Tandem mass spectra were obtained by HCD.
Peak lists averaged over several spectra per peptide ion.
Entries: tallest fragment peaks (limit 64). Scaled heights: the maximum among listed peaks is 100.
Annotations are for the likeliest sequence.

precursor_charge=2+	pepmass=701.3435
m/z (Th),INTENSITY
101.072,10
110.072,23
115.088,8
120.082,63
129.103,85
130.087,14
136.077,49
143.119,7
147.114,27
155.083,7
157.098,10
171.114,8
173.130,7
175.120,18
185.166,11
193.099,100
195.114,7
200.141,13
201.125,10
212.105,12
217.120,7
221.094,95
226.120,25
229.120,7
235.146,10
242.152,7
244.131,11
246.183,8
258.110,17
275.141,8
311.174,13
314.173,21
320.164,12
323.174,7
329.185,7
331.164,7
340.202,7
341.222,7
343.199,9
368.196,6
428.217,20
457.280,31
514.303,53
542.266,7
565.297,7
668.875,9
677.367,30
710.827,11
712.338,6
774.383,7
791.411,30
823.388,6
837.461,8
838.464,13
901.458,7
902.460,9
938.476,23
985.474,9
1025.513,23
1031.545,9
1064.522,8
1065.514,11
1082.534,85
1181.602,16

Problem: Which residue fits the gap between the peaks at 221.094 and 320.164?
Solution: The spacing comes out at 99.070. That corresponds to valine (V), residue mass 99.068.

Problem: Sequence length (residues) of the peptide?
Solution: The peptide has 13 residues.

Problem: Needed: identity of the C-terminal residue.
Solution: Lysine, symbol K.

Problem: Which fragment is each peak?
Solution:
  147.114 y1
  246.183 y2
  457.280 y4
  514.303 y5
  677.367 y6
  791.411 y7
  938.476 y8
  1025.513 y9
  1082.534 y10
  1181.602 y11
  221.094 b2
  320.164 b3
  129.103 y1-H2O
  130.087 y1-NH3
  343.199 y3-NH3
  774.383 y7-NH3
  1064.522 y10-H2O
  1065.514 y10-NH3
  193.099 a2
  155.083 int. GP
  157.098 int. VG
  212.105 int. PN
  226.120 int. VGS-H2O
  244.131 int. VGS
  311.174 int. PNV
  368.196 int. GPNV
  120.082 Imm-F
  136.077 Imm-Y

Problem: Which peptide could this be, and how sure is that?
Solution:
1. GYVGSFNYGPNVK (near certain, 99%)